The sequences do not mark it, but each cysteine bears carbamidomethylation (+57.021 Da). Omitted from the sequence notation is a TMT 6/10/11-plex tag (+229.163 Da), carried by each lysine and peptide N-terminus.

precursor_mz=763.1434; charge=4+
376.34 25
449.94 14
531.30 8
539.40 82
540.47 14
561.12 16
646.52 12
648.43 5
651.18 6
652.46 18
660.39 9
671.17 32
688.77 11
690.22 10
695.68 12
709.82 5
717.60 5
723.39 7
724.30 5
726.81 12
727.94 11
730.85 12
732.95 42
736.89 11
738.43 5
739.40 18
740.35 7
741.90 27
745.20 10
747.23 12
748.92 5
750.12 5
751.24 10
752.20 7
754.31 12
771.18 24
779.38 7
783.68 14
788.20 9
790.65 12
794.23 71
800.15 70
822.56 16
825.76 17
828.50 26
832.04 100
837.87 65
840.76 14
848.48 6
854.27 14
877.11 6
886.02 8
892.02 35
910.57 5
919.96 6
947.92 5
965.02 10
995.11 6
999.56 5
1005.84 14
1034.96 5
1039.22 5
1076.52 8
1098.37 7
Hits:
1. TFPAHDYFKDTGGDGQDSLYK (99%)
Error: +0.2 ppm | Matched intensity: 52% | Cleavages seen: 12 of 20 | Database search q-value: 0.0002 | Protein: Rab GTPase-activating protein 1 (RABGAP1, Q9Y3P9) | Measured neutral mass: 3048.544 Da | Residues whose order the peaks leave open: T1-A4, H5-D6, F8-D10, T11-G12, G13-D14
Annotation: y1 +K at 376.34 | y2 +Y at 539.40 | y3 +L at 652.46 | y4 +S at 739.40 | y14(2+) at 995.11 | y15(2+) +Y at 1076.52 | b4 at 646.52 | b6(2+) +HD at 449.94 | b7(2+) +Y at 531.30 | b10(3+) +FKD at 561.12 | b12(2+) +TG at 919.96 | b14(3+) +GD at 671.17 | b15(3+) +G at 690.22 | b16(3+) +Q at 732.95 | b18(3+) +DS at 800.15 | b19(3+) +L at 837.87 | b9(2+) or b5 at 783.68 | b10-18(2+) or b19-18(3+) at 832.04 | y2 isotope at 540.47 | y4 isotope at 740.35

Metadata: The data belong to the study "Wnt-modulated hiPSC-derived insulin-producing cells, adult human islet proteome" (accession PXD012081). Organism: Homo sapiens. For digestion, trypsin was used. Note that the data were acquired on Orbitrap Fusion with CID fragmentation. The fragment scans are low resolution (about ±0.5 m/z).